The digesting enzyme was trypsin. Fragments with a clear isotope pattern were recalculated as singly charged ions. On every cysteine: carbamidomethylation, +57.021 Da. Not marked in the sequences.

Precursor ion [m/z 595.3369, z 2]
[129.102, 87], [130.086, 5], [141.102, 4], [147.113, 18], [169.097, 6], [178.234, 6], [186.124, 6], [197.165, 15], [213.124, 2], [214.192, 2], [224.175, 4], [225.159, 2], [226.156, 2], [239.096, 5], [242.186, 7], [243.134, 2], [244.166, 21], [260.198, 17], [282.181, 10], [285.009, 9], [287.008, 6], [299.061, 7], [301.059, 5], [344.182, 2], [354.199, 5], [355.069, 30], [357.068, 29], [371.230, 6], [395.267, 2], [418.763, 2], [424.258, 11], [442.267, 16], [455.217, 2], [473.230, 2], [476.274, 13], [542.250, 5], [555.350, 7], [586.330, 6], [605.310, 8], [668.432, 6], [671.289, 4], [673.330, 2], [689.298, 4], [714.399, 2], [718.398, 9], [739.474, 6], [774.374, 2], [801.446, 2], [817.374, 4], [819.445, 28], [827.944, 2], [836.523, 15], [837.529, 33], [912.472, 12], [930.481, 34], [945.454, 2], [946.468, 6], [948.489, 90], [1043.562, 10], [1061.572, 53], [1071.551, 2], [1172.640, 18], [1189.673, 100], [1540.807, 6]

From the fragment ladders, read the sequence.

Since the precursor at m/z 595.3369 has charge 2+, its neutral mass is 1188.659 Da.

y series read C-terminus first; origin at water plus a proton (19.018):
y1 147.113: +128.095 = K
y2 260.198: +113.085 = L/I
y4 476.274: +216.076 = perhaps D + T, or E + S (order unknown)
y5 605.310: +129.036 = E
y6 718.398: +113.088 = L/I
y7 819.445: +101.047 = T
y8 948.489: +129.044 = E
y9 1061.572: +113.083 = L/I
Delta (MH+ - last y): 128.09 = K

Series: b; read from: N-terminus; start: a proton (1.007):
b2 242.186: +241.179 = perhaps K + L/I (order unknown)
b3 371.230: +129.044 = E
b 714.399: +343.169 = a gap that this step does not resolve
b 801.446: +87.047 = S
b 930.481: +129.035 = E
b 1043.562: +113.081 = L/I
How far from the last b ion to MH+ minus water? 128.09 = K

For the matched peptide, KIETLESEIK, the calculated mass is 1188.660 Da. Caveat: nothing in these steps tells L from I.

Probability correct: 99%
Interpreted peaks:
147.11: y1
260.20: y2
476.27: y4
605.31: y5
718.40: y6
819.45: y7
948.49: y8
1061.57: y9
242.19: b2
371.23: b3
714.40: b6
801.45: b7
930.48: b8
1043.56: b9
129.10: y1-18
130.09: y1-17
224.18: b2-18
225.16: b2-17
354.20: b3-17
912.47: b8-18
214.19: a2
586.33: prec-18^2
1189.67: prec
344.18: int IET